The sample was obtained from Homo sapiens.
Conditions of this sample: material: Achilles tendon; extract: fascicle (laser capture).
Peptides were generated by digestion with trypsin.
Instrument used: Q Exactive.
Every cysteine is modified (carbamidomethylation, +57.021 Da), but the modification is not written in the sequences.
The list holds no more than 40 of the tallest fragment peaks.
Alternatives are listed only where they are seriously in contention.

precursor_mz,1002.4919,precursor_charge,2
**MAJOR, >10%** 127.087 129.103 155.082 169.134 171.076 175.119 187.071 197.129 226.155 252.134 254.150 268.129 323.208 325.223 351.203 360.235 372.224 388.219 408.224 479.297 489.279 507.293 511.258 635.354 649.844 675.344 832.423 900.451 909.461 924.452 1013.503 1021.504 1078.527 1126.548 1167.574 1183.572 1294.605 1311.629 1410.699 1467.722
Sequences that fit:
1) GEPGPVGVQGP[+15.9949]P[+15.9949]GPAGEEGKR (0.75)
2) something else (0.25)
Precursor neutral mass: 2002.969 Da
Matched peaks:
y12 1183.572
y19++ 909.461
int PG 155.082
y11 1126.548
y1 175.119
y13 1311.629
int PGPVG 408.224
int PV-CO 169.134
int PGPV 351.203
y15 1467.722
y3 360.235
y13-NH3 1294.605
int PGPVGV 507.293
int PG-CO 127.087
int GP[+15.9949] 171.076
y17++ 832.423
int GPV 254.150
y4 489.279
y9 900.451
y6 675.344
int PGP 252.134
b2 187.071
y10 1013.503
y14 1410.699
int PV 197.129
int P[+15.9949]GP 268.129